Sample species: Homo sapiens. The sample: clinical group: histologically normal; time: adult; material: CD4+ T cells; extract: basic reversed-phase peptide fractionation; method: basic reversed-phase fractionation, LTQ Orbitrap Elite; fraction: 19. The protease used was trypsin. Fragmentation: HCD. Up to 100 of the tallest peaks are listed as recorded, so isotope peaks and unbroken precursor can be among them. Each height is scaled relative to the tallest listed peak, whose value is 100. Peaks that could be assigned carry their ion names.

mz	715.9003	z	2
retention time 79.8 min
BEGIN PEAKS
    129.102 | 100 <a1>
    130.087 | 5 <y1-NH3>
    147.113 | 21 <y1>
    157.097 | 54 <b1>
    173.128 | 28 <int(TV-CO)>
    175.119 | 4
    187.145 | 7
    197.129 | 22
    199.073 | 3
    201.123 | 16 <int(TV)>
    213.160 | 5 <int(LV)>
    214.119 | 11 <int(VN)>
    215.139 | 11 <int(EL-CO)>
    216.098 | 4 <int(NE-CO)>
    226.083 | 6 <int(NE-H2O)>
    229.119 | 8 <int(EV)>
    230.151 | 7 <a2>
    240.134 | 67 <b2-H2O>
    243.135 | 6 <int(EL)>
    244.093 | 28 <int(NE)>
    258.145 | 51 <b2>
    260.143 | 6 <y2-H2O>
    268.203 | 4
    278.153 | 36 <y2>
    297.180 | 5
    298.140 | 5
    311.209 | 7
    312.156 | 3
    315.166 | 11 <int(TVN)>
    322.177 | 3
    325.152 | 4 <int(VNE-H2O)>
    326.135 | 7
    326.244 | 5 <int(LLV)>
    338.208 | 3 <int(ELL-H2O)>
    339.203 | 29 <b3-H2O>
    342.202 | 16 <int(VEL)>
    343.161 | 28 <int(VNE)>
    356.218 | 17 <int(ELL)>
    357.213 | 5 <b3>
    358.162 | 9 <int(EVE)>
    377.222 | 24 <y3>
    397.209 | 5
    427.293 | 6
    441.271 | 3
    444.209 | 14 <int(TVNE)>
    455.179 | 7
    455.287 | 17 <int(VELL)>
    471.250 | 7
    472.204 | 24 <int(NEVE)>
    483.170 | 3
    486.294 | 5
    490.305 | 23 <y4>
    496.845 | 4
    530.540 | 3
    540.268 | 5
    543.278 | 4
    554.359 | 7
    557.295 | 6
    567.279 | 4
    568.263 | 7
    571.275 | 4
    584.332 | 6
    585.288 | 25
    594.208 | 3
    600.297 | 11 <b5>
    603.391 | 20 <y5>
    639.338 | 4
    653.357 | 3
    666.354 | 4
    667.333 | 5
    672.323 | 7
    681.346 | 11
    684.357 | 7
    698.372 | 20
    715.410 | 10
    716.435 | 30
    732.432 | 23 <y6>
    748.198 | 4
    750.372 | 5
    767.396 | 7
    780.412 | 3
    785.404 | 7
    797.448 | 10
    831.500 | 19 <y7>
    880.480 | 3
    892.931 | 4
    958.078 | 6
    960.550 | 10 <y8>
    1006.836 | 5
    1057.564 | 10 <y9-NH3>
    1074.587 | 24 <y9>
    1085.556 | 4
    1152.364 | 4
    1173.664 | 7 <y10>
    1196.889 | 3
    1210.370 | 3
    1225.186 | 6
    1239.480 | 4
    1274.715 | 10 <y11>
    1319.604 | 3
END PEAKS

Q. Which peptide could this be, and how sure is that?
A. [+43.0058]-ITVNEVELLVMK
Estimated probability: 0.99

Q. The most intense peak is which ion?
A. At m/z 129.102: a1, corresponding to the first residue (I), charge 1+, minus CO.

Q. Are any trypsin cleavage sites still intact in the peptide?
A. No.